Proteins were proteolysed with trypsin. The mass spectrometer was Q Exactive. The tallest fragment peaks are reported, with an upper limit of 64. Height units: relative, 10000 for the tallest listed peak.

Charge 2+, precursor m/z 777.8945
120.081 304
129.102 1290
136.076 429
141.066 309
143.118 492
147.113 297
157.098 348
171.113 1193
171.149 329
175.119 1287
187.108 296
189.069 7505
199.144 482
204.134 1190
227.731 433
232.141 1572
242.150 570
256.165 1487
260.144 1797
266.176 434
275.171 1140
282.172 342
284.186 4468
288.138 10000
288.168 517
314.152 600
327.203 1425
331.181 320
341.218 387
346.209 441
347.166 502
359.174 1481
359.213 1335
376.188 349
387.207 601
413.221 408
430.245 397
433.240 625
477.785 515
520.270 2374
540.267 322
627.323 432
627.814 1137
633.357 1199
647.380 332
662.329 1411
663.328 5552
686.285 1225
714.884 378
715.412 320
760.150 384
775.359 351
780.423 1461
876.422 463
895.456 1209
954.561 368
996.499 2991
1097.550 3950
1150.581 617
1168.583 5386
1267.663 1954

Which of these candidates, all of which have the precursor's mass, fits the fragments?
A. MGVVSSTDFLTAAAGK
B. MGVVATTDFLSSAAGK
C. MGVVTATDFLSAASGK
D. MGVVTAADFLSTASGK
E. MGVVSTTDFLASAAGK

B - MGVVATTDFLSSAAGK. Ion matches (b and y): 10 for A, 17 for B, 14 for C, 8 for D and 10 for E.

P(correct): 0.99
Explained peaks:
120.08,imm F
129.10,y1-18
143.12,internal-VA-28
147.11,y1
157.10,internal-GV
171.11,internal-VA
171.15,internal-VV-28
187.11,y2-17
189.07,b2
199.14,internal-VV
204.13,y2
256.17,internal-GVV
260.14,a3
275.17,y3
288.14,b3
327.20,internal-GVVA
346.21,y4
359.21,a4
376.19,internal-DFL
387.21,b4
433.24,y5
520.27,y6
540.27,y11-18^2
633.36,y7
775.36,b8
780.42,y8
895.46,y9
996.50,y10
1097.55,y11
1150.58,y12-18
1168.58,y12
1267.66,y13